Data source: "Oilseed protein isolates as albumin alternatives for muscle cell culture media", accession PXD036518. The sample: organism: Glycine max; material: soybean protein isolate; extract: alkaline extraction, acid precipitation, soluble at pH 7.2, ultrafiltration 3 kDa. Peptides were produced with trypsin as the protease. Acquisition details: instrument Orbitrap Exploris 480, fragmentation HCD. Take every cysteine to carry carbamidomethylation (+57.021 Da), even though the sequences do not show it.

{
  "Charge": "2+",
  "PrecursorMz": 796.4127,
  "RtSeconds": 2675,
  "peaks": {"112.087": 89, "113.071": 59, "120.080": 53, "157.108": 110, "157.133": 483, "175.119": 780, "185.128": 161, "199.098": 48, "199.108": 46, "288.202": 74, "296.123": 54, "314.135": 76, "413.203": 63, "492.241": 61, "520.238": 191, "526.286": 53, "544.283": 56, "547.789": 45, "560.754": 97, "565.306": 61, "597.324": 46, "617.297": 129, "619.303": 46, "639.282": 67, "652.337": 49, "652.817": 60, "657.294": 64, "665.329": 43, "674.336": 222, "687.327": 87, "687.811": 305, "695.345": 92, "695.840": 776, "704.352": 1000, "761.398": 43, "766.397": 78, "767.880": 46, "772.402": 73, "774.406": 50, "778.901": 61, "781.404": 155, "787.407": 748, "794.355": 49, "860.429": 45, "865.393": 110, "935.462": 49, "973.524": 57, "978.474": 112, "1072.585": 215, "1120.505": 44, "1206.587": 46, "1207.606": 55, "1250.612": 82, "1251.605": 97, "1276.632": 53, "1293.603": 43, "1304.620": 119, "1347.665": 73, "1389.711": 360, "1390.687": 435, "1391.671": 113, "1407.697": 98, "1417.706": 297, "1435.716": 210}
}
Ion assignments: imm. R-NH3 112.087, y(1)-H2O 157.108, a(2) 157.133, y(1) 175.119, b(2) 185.128, y(2) 288.202, a(5) 492.241, b(5) 520.238, y(4) 565.306, b(6) 619.303, y(5) 652.337, b(12) 2+ 652.817, y(12)-H2O 2+ 695.345, y(12)-NH3 2+ 695.840, y(12) 2+ 704.352, p-H2O 2+ 787.407, y(7) 860.429, y(8) 973.524, y(9) 1072.585, y(10)-NH3 1206.587, a(12) 1276.632, y(11)-NH3 1293.603, b(12) 1304.620, a(13) 1389.711, y(12)-NH3 1390.687, y(12) 1407.697, b(13) 1417.706
Top candidate: AIPSEVLAHSYNLR plus a sodium ion in place of a proton (+21.982 Da), site not determined [strong]
From protein: Glycinin G4 (GY4, P02858)
Position in protein: 519-532
Precursor neutral mass: 1590.811 Da